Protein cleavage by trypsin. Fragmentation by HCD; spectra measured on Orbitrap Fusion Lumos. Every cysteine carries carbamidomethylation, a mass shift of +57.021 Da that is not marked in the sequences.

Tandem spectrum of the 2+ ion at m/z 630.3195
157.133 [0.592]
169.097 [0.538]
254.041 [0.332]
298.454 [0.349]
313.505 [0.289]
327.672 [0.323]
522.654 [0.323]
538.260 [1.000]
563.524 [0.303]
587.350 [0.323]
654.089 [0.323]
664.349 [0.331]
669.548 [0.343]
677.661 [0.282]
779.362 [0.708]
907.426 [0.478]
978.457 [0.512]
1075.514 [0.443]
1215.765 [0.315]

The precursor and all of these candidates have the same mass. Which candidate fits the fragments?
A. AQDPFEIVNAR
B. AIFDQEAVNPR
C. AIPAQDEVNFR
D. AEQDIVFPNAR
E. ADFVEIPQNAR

C

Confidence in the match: high
What each peak is: {"664.349": "y5", "779.362": "y6", "907.426": "y7", "978.457": "y8", "1075.514": "y9", "538.260": "y9++", "157.133": "a2", "169.097": "internal PA"}